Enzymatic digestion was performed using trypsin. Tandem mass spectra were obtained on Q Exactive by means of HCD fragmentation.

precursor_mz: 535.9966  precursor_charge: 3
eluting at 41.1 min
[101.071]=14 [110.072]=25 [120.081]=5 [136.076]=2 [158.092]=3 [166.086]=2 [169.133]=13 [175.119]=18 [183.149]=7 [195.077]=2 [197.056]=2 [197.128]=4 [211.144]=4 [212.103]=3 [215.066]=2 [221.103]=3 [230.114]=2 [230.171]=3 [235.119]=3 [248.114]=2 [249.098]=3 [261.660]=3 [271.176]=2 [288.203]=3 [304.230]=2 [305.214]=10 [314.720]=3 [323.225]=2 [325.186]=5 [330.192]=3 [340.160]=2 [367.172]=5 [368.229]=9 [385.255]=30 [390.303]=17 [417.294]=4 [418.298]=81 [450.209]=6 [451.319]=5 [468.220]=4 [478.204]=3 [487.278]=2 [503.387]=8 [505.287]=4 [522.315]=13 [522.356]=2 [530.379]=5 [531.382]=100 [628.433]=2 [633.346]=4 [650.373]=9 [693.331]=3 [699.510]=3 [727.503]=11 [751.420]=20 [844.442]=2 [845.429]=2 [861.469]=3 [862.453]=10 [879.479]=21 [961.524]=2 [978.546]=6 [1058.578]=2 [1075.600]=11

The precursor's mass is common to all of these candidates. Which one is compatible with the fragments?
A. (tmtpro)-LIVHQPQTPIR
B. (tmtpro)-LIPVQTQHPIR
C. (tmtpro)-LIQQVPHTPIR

(tmtpro)-LIPVQTQHPIR, listed as B.

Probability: 99%
Labelled peaks: 175.119 (y1+), 288.203 (y2+), 385.255 (y3+), 522.315 (y4+), 261.660 (y4++), 650.373 (y5+), 751.420 (y6+), 879.479 (y7+), 978.546 (y8+), 1075.600 (y9+), 418.298 (b1+), 531.382 (b2+), 628.433 (b3+), 727.503 (b4+), 158.092 (y1-NH3+), 271.176 (y2-NH3+), 368.229 (y3-NH3+), 505.287 (y4-NH3+), 633.346 (y5-NH3+), 861.469 (y7-H2O+), 862.453 (y7-NH3+), 961.524 (y8-NH3+), 1058.578 (y9-NH3+), 390.303 (a1+), 503.387 (a2+), 699.510 (a4+), 169.133 (internal-PV-CO), 183.149 (internal-IP-CO), 197.128 (internal-PV), 211.144 (internal-IP), 212.103 (internal-QT-H2O), 230.114 (internal-QT), 235.119 (internal-HP), 325.186 (internal-PVQ), 367.172 (internal-TQH), 101.071 (Imm-Q), 110.072 (Imm-H), 305.214 (intact tag)